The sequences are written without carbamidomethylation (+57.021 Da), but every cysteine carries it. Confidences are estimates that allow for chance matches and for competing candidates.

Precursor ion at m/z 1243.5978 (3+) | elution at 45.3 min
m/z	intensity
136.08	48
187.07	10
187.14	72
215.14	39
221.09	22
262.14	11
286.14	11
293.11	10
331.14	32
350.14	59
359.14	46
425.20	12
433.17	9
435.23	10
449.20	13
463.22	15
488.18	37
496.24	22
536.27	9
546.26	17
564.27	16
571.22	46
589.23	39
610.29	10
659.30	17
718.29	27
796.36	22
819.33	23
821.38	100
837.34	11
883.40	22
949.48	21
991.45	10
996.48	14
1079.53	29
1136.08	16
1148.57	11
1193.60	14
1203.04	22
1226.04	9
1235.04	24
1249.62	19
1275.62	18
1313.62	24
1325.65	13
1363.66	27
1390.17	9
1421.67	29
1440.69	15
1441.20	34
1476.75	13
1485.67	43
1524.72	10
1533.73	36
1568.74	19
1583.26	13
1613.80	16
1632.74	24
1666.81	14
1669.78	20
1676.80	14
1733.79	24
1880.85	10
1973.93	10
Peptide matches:
1) TIYGEVGETETYDIAIQTMHLSQAQKPNFSGGDK [0.99]
Theoretical neutral mass: 3727.7676 Da
Error: +1.1 ppm
Intensity explained: 49%
Cleavages seen: 18 of 33
Neutral mass: 3727.772 Da
Ions assigned: Y immonium 136.08, internal GE 187.07, a2 187.14, b2 215.14, internal YG 221.09, y2 262.14, internal GEV 286.14, internal YGE 350.14, b4 435.23, internal YGEV 449.20, y5 463.22, a5 536.27, b5-H2O 546.26, b5 564.27, y6 610.29, y8 821.38, y9 949.48, y21²⁺ 1136.08, y11 1148.57, y22²⁺ 1193.60, y24²⁺ 1325.65, y13 1363.66, y25²⁺ 1390.17, y26²⁺ 1440.69, y26²⁺ 13C 1441.20, y14 1476.75, y28-H2O²⁺ 1524.72, y28²⁺ 1533.73, y29²⁺ 1583.26, y15 1613.80

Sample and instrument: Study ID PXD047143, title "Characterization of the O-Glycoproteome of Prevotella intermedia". Biological source: Prevotella intermedia ATCC 25611 = DSM 20706. Sample conditions: strain: ATCC 25611. Enzyme used for proteolysis: trypsin. Run on Orbitrap Fusion Lumos.